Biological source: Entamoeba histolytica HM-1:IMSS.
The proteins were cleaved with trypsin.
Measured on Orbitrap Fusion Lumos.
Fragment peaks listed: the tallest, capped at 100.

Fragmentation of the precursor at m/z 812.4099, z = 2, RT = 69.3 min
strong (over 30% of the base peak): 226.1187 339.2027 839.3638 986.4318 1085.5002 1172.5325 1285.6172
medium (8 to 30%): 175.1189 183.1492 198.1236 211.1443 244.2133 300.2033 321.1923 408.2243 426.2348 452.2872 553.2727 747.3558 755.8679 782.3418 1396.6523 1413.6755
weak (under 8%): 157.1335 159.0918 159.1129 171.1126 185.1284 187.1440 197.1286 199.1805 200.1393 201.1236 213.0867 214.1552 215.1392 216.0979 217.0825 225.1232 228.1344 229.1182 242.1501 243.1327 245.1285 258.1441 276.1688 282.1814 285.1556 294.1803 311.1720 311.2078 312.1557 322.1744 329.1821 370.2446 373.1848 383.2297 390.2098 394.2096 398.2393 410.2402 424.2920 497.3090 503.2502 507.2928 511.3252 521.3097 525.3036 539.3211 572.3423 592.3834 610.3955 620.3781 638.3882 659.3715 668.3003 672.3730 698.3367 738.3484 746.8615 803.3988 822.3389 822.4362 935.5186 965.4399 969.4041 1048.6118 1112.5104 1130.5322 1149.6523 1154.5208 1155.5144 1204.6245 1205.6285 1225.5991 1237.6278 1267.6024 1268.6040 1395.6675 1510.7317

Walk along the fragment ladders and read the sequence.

The precursor sits at m/z 812.4099 with charge 2+, so the neutral mass is 1622.805 Da.

y-ion series, C-terminus onward, starting at 19.018 (water plus a proton):
y1 175.1189: +156.1011 = R
y2 276.1688: +101.0499 = T
y3 390.2098: +114.0410 = N
y4 553.2727: +163.0629 = Y
y5 668.3003: +115.0276 = D
y6 782.3418: +114.0415 = N
y7 839.3638: +57.0220 = G
y8 986.4318: +147.0680 = F
y9 1085.5002: +99.0684 = V
y10 1172.5325: +87.0323 = S
y11 1285.6172: +113.0847 = L/I
y12 1413.6755: +128.0583 = Q
y13 1510.7317: +97.0562 = P
Final y -> MH+: 113.08 = L/I

b-ion series, N-terminus onward, starting at 1.007 (a proton):
b2 211.1443: +210.1370 = a mass that would fit L/I + P
b3 339.2027: +128.0584 = Q
b4 452.2872: +113.0845 = L/I
b5 539.3211: +87.0339 = S
b6 638.3882: +99.0671 = V

For the matched peptide, LPQLSVFGNDYNTR, the calculated mass is 1622.805 Da. The mass differences alone cannot distinguish L from I.

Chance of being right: 99%
Annotated peaks: 175.1189: y(1), 183.1492: a(2), 198.1236: internal-PQ-CO, 201.1236: internal-LS, 211.1443: b(2), 214.1552: internal-QL-CO, 216.0979: internal-NT, 226.1187: internal-PQ, 242.1501: internal-QL, 276.1688: y(2), 311.1720: internal-QLS-H2O, 311.2078: a(3), 321.1923: b(3)-H2O, 322.1744: b(3)-NH3, 329.1821: internal-QLS, 339.2027: b(3), 373.1848: y(3)-NH3, 390.2098: y(3), 424.2920: a(4), 426.2348: internal-PQLS, 452.2872: b(4), 511.3252: a(5), 521.3097: b(5)-H2O, 525.3036: internal-PQLSV, 539.3211: b(5), 553.2727: y(4), 610.3955: a(6), 620.3781: b(6)-H2O, 638.3882: b(6), 668.3003: y(5), 672.3730: internal-PQLSVF, 698.3367: y(12)-H2O²⁺, 746.8615: y(13)-H2O²⁺, 747.3558: y(13)-NH3²⁺, 755.8679: y(13)²⁺, 782.3418: y(6), 803.3988: precursor-H2O²⁺, 822.3389: y(7)-NH3, 839.3638: y(7), 969.4041: y(8)-NH3, 986.4318: y(8), 1085.5002: y(9), 1154.5208: y(10)-H2O, 1155.5144: y(10)-NH3, 1172.5325: y(10), 1267.6024: y(11)-H2O, 1268.6040: y(11)-H2O+i, 1285.6172: y(11), 1395.6675: y(12)-H2O, 1396.6523: y(12)-NH3, 1413.6755: y(12), 1510.7317: y(13)